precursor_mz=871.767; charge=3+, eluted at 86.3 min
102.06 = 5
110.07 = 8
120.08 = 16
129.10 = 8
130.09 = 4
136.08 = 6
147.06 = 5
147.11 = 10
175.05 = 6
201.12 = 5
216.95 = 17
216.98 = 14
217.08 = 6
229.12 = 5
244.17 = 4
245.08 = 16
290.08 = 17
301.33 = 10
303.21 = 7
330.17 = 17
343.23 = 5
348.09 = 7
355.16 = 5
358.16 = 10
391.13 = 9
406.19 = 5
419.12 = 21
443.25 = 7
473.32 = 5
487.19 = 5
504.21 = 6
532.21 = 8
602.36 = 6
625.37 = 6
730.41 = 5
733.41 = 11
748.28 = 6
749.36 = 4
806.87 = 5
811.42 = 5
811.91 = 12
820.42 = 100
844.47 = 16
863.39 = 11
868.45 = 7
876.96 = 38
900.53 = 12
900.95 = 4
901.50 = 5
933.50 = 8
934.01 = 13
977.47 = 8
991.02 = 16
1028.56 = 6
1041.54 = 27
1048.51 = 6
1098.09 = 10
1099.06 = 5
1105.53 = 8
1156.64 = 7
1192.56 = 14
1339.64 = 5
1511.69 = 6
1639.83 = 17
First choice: ACDELTDILPEQEQQGLQEAVRK (confidence 99%)
Modifications: none; Formula: C109H181N31O41S; Calculated monoisotopic mass: 2612.2752 Da; Explained intensity: 69%; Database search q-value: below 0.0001; Protein: Nesprin-1 (Syne1, Q6ZWR6); Protein positions: 981-1003; Protein's organism: Mus musculus
Ions assigned:
  820.42 y14^2+
  876.96 y15^2+
  1041.54 y18^2+
  419.12 b4
  290.08 b3
  1639.83 y14
  330.17 LTD internal
  245.08 DE internal
  991.02 y17^2+
  934.01 y16^2+ 13C
  900.53 y8
  811.91 y14-NH3^2+
  147.11 y1
  358.16 DEL internal
  1098.09 y19^2+
  391.13 a4
  933.50 y16^2+
  532.21 b5
  129.10 y1-H2O
  1156.64 y10
  348.09 CDE internal
  443.25 LTDI internal
  868.45 y15-NH3^2+
  303.21 y2
  217.08 TD internal
  504.21 a5
  175.05 b2
  602.36 y5
  748.28 b7
  147.06 a2
  355.16 PEQ internal
  811.42 y14-H2O^2+
  201.12 DI-CO internal
  102.06 immonium E
  229.12 DI internal
  730.41 y6
  473.32 y4
  130.09 y1-NH3

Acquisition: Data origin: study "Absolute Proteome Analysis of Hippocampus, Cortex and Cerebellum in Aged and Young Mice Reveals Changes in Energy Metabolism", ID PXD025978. Sample origin: Mus musculus. Conditions of this sample: strain: C57BL/10J; extract: SDS lysate, MED FASP LysC and trypsin digest. The digestion used trypsin. Precursors were fragmented using HCD; instrument: Q Exactive HF.